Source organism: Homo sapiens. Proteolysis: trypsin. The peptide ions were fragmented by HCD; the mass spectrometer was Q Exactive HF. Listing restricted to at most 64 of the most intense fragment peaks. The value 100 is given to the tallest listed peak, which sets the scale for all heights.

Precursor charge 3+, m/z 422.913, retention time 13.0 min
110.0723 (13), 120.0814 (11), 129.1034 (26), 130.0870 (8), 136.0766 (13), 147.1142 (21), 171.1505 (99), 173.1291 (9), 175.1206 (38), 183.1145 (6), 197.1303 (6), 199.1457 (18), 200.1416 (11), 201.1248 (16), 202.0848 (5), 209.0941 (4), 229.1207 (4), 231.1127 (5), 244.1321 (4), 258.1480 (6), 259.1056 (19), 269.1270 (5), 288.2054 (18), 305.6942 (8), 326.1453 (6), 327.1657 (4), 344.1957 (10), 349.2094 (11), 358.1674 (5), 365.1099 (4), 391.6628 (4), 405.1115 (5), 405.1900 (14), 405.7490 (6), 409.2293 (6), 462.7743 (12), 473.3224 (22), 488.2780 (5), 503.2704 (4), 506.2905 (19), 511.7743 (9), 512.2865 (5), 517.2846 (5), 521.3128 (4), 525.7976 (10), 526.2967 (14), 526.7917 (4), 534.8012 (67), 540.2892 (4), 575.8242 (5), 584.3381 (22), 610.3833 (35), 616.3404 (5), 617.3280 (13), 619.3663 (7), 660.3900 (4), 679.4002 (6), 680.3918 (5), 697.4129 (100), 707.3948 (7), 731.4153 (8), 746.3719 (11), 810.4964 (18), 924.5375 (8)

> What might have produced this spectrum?
VVGSNISHK[Carbamidomethyl]LR
Match confidence: good
Other contenders: VVGSNISH[Carbamidomethyl]KLR - speculative
The peaks do not settle the modification site.

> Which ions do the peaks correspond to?
y5 at 697.4129; a2 at 171.1505; y9++ at 534.8012; y1 at 175.1206; y4 at 610.3833; y3 at 473.3224; y10++ at 584.3381; y8++ at 506.2905; internal GSN at 259.1056; b2 at 199.1457; y2 at 288.2054; y6 at 810.4964; internal IS at 201.1248; imm(H) at 110.0723; y7++ at 462.7743; y5++ at 349.2094; y9-H2O++ at 525.7976; internal IS-CO at 173.1291; y7 at 924.5375; y4++ at 305.6942; internal IS-H2O at 183.1145; y5-H2O at 679.4002; y6++ at 405.7490; internal SN at 202.0848; y5-NH3 at 680.3918; y10-NH3++ at 575.8242; internal VGS at 244.1321